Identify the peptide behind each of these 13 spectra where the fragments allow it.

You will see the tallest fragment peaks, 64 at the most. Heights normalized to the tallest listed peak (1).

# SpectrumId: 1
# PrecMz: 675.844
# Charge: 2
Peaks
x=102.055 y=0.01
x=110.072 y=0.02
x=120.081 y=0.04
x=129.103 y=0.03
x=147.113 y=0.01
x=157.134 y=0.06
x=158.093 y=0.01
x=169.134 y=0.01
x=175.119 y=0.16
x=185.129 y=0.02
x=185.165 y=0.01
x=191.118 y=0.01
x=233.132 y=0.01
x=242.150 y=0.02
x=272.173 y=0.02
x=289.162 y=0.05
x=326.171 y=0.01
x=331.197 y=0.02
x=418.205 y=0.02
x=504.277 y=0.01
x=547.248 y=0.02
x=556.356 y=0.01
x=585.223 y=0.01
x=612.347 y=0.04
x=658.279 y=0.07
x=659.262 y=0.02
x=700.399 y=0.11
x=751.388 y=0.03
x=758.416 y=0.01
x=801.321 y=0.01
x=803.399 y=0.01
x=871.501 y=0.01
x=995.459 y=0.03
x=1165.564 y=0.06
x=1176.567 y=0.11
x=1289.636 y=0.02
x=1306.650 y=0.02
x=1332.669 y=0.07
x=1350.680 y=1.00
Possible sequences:
1. AIGLDEPWHSPK via the M+1 peak (35%)
2. FATNELLLHDR and a sodium ion in place of a proton (+21.982 Da), position not fixed by the fragments (10%)
The evidence is split between these peptides.
Peak assignments (best match): 147.113: y1, 331.197: y3, 751.388: y6, 995.459: y8, 1165.564: y10, 185.129: b2, 242.150: b3, 129.103: y1-H2O, 157.134: a2, 102.055: imm E, 110.072: imm H

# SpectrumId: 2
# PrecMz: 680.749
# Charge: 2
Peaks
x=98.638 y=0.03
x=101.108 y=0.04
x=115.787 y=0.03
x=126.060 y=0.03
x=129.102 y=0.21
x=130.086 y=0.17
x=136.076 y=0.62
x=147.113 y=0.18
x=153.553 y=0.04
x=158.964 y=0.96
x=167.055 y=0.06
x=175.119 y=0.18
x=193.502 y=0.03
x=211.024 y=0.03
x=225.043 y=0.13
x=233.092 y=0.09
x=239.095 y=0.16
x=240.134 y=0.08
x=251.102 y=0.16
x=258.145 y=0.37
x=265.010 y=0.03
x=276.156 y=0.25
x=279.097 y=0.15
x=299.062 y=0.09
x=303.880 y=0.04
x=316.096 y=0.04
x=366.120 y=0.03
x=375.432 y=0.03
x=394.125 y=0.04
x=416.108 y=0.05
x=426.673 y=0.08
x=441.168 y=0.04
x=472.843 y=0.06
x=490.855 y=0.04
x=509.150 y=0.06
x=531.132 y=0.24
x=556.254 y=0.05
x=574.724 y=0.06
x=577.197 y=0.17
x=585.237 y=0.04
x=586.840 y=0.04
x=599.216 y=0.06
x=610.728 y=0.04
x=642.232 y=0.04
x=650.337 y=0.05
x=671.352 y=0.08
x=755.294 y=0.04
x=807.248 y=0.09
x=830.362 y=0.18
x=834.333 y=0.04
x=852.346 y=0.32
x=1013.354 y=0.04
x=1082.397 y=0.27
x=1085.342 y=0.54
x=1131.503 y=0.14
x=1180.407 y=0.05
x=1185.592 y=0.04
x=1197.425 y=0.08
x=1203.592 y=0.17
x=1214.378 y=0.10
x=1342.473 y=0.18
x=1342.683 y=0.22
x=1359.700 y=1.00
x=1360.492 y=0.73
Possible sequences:
1. YDDDPNNNDEK with a sodium ion in place of a proton (+21.982 Da); the site is not settled (90%)
Species: Candidatus Nitrosocaldus
Peak assignments: 147.113: y1, 276.156: y2, 755.294: y6, 852.346: y7, 426.673: y7(2+), 1082.397: y9, 1197.425: y10, 599.216: y10(2+), 279.097: b2, 394.125: b3, 509.150: b4, 1085.342: b9, 1214.378: b10, 129.102: y1-H2O, 130.086: y1-NH3, 258.145: y2-H2O, 834.333: y7-H2O, 1180.407: y10-NH3, 251.102: a2, 1360.492: precursor, 577.197: internal PNNND[Cation:Na], 101.108: imm K, 136.076: imm Y

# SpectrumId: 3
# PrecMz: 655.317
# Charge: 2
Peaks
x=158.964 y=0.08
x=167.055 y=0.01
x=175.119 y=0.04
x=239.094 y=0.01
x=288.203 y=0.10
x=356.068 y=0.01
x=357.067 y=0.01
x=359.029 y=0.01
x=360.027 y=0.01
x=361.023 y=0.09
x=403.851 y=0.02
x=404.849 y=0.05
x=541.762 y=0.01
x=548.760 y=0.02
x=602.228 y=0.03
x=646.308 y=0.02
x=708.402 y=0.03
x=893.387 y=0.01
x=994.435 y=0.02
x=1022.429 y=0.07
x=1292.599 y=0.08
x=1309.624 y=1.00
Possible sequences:
1. VNHGGDYKEIR plus a sodium ion in place of a proton (+21.982 Da), site not determined (90%)
Species: Candidatus Nitrosocaldus
Peak assignments: 175.119: y1, 288.203: y2, 708.402: y5, 548.760: y9(2+), 602.228: b6, 893.387: b8, 1022.429: b9, 994.435: a9, 646.308: precursor-H2O(2+), 1309.624: precursor

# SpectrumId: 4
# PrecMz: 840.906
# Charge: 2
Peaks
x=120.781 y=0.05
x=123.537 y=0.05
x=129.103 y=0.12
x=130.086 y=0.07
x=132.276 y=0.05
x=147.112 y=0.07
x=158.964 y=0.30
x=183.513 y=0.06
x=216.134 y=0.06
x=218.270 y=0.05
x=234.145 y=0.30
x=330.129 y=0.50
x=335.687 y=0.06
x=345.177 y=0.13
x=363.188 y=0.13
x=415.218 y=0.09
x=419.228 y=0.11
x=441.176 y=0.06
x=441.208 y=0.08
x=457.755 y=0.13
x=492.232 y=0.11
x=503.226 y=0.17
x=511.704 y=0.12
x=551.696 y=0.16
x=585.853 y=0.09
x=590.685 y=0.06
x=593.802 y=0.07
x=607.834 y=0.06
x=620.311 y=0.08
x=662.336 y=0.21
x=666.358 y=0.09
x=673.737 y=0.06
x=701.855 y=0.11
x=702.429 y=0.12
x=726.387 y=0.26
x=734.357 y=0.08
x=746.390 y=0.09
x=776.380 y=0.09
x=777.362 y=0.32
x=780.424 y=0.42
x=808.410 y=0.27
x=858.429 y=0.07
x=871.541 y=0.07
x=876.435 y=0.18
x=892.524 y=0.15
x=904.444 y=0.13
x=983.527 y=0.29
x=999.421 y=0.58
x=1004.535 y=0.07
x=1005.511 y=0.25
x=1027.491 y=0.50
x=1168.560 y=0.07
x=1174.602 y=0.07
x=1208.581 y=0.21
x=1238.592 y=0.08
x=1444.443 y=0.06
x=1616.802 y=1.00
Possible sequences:
1. VDDLSM[Oxidation]KVN[Deamidated]GLEESK (99%)
Modifications: oxidation on M6 and deamidation on N9 | Molecular formula: C69H117N17O29S | Monoisotopic mass: 1679.7924 Da | Bonds covered: 10 of 14 | Species: Candidatus Nitrosocaldus | Residues whose order the peaks leave open: V1-D3, S5-M6, G10-L11
Peak assignments: 147.112: y1, 234.145: y2, 363.188: y3, 492.232: y4, 662.336: y6, 777.362: y7, 876.435: y8, 1004.535: y9, 1238.592: y11, 330.129: b3, 904.444: b8, 129.103: y1-H2O, 130.086: y1-NH3, 216.134: y2-H2O, 345.177: y3-H2O, 858.429: y8-H2O, 1174.602: y11-CH4SO

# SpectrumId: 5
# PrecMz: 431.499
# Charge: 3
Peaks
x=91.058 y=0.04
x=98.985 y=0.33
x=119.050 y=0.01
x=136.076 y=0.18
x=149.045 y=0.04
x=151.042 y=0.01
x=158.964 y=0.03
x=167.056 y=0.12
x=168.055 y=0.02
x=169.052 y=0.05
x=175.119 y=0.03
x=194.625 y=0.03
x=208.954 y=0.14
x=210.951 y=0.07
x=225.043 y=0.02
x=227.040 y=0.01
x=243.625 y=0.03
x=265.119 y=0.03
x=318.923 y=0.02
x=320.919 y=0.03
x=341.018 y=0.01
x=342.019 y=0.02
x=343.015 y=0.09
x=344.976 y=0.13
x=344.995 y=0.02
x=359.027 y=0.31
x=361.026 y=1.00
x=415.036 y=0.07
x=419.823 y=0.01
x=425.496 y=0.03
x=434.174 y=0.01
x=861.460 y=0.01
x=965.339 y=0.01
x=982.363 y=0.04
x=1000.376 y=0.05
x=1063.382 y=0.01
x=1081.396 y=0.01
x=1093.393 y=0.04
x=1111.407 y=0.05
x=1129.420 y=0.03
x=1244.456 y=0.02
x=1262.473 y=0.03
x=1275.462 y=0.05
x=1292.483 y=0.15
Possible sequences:
1. YEDESGADGRR + a calcium ion in place of two protons (+37.947 Da) (site open) (40%)
Peak assignments: 175.119: y1, 194.625: y3(2+), 1000.376: y9, 1129.420: y10, 243.625: y4-NH3(2+), 434.174: y8-H2O(2+), 982.363: y9-H2O, 1111.407: y10-H2O, 265.119: a2, 425.496: precursor-H2O(3+), 1292.483: precursor, 136.076: imm Y

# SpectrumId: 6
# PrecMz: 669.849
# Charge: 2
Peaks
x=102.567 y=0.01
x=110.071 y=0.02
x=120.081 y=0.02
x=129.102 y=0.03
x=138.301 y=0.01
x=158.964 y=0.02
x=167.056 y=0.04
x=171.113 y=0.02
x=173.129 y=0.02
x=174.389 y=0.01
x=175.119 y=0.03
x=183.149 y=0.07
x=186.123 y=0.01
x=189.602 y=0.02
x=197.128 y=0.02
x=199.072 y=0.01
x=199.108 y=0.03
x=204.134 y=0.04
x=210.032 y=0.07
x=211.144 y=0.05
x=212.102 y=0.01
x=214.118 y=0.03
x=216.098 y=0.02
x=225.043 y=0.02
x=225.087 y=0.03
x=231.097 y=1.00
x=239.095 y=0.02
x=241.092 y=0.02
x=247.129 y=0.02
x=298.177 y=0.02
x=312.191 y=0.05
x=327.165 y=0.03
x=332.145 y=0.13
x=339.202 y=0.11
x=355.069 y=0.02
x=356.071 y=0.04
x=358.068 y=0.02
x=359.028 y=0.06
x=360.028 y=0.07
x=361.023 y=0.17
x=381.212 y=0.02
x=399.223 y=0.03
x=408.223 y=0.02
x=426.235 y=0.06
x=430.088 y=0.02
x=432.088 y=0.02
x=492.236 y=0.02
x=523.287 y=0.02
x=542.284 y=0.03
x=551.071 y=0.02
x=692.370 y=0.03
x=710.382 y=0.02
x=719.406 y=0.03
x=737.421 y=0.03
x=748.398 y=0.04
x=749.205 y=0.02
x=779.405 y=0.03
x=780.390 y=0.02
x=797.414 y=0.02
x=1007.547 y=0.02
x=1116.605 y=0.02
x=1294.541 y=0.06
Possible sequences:
1. VNGTPIQSPITPD (75%)
Peak assignments: 231.097: y2, 332.145: y3, 542.284: y5, 214.118: b2, 710.382: b7, 797.414: b8, 1007.547: b10, 692.370: b7-H2O, 779.405: b8-H2O, 780.390: b8-NH3, 186.123: a2, 171.113: internal TP-CO, 183.149: internal PI-CO, 199.108: internal TP, 211.144: internal PI, 216.098: internal QS, 298.177: internal SPI, 312.191: internal TPI, 339.202: internal PIQ, 399.223: internal SPIT, 426.235: internal PIQS, 523.287: internal PIQSP

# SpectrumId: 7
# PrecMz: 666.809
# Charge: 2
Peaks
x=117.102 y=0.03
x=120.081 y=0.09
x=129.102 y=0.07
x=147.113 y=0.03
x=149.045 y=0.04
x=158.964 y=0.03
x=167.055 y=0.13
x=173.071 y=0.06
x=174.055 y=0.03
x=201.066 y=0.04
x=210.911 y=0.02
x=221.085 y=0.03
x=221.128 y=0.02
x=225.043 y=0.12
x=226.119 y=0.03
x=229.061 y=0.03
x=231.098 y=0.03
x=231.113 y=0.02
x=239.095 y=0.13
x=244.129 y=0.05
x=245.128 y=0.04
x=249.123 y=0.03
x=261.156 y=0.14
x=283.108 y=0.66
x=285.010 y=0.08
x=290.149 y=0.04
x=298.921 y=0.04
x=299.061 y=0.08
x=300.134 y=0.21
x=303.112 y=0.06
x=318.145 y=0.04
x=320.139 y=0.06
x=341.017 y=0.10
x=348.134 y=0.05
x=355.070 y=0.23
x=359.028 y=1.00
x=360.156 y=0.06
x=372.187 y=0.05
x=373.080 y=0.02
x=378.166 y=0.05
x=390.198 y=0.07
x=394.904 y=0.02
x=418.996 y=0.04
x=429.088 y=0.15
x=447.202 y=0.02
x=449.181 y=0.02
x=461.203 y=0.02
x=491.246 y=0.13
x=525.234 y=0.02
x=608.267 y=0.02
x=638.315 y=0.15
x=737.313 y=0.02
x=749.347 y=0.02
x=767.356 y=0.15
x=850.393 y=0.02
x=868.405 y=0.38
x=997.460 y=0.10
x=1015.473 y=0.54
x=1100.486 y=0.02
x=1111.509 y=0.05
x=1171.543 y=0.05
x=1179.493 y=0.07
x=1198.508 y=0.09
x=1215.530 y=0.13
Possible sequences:
1. VW[Dioxidation]FTEFTENK (90%)
Modifications: dioxidation on W2 | Molecular formula: C62H85N13O20 | Monoisotopic mass: 1331.6034 Da | Bonds covered: 8 of 9 | Species: Candidatus Nitrosocaldus | Residues whose order the peaks leave open: V1-W2
Peak assignments: 147.113: y1, 261.156: y2, 390.198: y3, 491.246: y4, 638.315: y5, 767.356: y6, 868.405: y7, 1015.473: y8, 318.145: b2, 129.102: y1-H2O, 244.129: y2-NH3, 372.187: y3-H2O, 749.347: y6-H2O, 850.393: y7-H2O, 997.460: y8-H2O, 1215.530: y9-H2O, 608.267: y9-H2O(2+), 300.134: b2-H2O, 447.202: b3-H2O, 290.149: a2, 360.156: internal FTE-H2O, 378.166: internal FTE, 525.234: internal FTEF, 120.081: imm F

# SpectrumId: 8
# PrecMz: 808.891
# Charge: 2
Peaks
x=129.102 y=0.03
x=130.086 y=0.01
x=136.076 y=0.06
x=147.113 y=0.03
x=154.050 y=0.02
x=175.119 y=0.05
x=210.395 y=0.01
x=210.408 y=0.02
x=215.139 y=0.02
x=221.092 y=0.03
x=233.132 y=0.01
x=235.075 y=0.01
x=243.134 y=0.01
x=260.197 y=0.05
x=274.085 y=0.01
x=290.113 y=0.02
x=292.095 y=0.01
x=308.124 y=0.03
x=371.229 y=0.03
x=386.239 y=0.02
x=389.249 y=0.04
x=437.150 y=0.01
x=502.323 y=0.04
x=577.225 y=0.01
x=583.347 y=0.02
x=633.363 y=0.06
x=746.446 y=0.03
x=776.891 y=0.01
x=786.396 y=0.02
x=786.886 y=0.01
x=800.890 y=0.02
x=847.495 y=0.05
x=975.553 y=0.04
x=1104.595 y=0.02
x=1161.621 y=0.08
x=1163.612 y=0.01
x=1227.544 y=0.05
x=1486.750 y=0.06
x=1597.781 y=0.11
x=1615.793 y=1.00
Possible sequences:
1. YGSM[Oxidation]GEQTLMLELK via the M+1 peak (99%)
Modifications: oxidation on M4 | Molecular formula: C69H114N16O24S2 | Monoisotopic mass: 1614.7633 Da | Bonds covered: 12 of 13 | Species: Candidatus Nitrosocaldus | Residues whose order the peaks leave open: Y1-G2
Peak assignments: 147.113: y1, 260.197: y2, 502.323: y4, 633.363: y5, 746.446: y6, 847.495: y7, 975.553: y8, 1104.595: y9, 1161.621: y10, 221.092: b2, 308.124: b3, 1227.544: b11, 129.102: y1-H2O, 130.086: y1-NH3, 371.229: y3-H2O, 290.113: b3-H2O, 437.150: b4-H2O, 577.225: b6-CH4SO, 274.085: internal GSM[Oxidation]-H2O, 292.095: internal GSM[Oxidation], 136.076: imm Y

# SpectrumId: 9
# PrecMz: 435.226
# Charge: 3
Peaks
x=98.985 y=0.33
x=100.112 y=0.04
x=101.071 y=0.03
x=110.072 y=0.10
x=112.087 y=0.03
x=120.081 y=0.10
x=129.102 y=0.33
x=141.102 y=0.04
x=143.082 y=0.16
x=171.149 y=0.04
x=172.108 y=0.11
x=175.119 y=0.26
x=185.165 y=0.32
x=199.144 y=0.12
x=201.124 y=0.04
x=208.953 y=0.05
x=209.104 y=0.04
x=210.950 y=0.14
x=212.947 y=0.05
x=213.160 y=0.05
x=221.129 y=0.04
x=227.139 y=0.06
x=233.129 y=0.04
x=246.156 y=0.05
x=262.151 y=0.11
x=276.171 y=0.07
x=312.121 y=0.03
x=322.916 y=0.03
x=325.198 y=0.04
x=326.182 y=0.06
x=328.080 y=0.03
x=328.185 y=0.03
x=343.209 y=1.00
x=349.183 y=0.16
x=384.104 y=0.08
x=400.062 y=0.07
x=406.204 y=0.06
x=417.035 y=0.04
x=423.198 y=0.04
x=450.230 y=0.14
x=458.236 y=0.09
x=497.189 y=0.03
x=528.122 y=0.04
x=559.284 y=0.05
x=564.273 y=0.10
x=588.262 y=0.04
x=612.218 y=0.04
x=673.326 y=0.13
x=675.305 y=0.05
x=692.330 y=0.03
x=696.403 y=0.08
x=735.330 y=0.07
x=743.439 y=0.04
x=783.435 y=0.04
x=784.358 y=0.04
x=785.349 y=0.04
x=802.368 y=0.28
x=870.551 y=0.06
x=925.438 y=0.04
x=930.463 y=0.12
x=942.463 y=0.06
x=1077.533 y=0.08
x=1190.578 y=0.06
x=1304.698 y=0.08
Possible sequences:
1. KYATSTTTTSSR (60%)
Peak assignments: 175.119: y1, 262.151: y2, 349.183: y3, 450.230: y4, 112.087: imm R-NH3

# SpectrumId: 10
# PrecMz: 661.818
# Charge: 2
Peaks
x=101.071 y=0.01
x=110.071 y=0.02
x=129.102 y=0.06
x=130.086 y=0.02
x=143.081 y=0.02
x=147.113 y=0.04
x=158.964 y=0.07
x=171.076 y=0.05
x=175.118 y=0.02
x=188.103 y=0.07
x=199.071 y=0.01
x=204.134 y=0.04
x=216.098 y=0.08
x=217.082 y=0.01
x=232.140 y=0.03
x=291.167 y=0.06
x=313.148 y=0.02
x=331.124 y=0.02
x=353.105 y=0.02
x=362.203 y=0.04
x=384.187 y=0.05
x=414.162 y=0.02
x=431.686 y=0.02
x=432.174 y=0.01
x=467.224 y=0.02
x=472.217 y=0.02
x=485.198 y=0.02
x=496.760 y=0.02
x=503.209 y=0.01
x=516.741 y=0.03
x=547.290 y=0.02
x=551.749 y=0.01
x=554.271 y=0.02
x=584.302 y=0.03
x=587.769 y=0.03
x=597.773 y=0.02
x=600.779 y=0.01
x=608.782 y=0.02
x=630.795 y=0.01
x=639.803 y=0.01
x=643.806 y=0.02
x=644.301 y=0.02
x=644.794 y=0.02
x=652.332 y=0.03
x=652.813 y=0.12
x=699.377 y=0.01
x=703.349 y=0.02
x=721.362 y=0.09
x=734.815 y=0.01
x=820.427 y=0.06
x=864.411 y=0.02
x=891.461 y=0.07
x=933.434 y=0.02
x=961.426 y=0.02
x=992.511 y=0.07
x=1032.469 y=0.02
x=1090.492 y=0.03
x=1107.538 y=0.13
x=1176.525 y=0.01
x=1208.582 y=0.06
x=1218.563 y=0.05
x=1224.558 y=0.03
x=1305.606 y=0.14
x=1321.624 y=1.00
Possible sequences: unassigned

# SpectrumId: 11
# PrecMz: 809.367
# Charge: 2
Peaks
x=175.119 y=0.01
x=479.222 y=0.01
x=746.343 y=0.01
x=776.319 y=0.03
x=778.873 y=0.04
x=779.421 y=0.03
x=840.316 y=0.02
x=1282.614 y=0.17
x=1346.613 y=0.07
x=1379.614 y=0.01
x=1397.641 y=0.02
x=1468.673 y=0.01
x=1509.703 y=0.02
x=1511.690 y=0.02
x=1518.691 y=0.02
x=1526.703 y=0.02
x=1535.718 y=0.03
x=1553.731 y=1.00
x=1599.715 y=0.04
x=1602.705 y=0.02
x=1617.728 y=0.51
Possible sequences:
1. GVDGM[Oxidation]VQDFGAGITGR plus a sodium ion in place of a proton (+21.982 Da), site not determined (40%)
Peak assignments: 175.119: y1, 1346.613: y13, 840.316: b8, 1282.614: y13-CH4SO, 1397.641: y14-CH4SO, 776.319: b8-CH4SO, 1379.614: b15-CH4SO, 1617.728: precursor

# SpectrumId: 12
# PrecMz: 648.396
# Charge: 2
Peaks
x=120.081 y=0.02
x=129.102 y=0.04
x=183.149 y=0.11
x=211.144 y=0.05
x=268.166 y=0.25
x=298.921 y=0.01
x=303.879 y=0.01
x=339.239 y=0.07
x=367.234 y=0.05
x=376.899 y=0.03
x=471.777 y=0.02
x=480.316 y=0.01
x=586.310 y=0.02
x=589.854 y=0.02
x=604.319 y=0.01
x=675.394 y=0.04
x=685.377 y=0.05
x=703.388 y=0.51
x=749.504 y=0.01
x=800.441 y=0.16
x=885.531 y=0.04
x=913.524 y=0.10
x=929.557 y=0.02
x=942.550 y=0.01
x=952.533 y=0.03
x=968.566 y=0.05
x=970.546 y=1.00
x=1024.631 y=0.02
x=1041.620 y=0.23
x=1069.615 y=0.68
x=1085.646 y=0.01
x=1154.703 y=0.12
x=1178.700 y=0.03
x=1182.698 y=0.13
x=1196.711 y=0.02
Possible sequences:
1. VPGLGLAVIGMLGV (55%)
Peak assignments: 929.557: y10, 1196.711: y13, 367.234: b4, 1178.700: b13, 339.239: a4

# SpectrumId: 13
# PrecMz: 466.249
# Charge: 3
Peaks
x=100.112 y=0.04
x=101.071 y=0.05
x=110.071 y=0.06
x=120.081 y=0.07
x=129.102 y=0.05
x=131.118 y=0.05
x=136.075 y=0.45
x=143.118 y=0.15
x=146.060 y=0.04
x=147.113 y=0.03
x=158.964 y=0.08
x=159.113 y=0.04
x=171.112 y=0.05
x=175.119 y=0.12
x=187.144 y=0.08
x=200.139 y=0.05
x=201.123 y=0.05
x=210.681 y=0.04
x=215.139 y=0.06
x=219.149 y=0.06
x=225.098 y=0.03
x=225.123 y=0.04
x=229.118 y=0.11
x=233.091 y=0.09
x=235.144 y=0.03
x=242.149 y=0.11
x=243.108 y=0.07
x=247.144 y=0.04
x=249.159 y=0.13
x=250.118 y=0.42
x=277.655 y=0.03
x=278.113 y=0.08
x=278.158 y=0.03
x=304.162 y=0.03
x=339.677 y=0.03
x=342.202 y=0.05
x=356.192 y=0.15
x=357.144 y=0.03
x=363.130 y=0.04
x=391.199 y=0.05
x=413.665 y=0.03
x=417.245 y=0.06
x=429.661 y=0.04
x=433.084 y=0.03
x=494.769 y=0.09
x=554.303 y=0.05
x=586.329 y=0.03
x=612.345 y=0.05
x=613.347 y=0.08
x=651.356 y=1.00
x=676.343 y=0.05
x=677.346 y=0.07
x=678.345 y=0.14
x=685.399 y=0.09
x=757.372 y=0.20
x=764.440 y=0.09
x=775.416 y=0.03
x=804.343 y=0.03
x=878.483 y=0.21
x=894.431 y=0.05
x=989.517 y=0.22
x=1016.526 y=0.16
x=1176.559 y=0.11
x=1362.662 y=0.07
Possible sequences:
1. NYIQNIPHLER (99%)
Modifications: none | Molecular formula: C62H97N19O18 | Monoisotopic mass: 1395.7259 Da | Bonds covered: 9 of 10 | Species: Candidatus Nitrosocaldus | Residues whose order the peaks leave open: N1-Y2
Peak assignments: 175.119: y1, 304.162: y2, 417.245: y3, 554.303: y4, 277.655: y4(2+), 651.356: y5, 764.440: y6, 878.483: y7, 278.113: b2, 391.199: b3, 989.517: y8-NH3, 494.769: y8-H2O(2+), 250.118: a2, 242.149: internal IQ, 243.108: internal QN, 356.192: internal IQN, 101.071: imm Q, 110.071: imm H, 136.075: imm Y

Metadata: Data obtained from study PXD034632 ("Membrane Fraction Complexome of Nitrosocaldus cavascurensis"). The analysed material came from Candidatus Nitrosocaldus cavascurensis. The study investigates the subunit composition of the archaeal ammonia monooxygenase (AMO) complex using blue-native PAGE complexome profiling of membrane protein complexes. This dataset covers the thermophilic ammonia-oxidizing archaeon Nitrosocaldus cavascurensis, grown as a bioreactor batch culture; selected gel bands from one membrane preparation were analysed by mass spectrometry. Proteolytic enzyme: trypsin. The measurements were made on Q Exactive HF. Peaks come from MaxQuant's processed lists, in which most multiply charged fragments are given as 1+.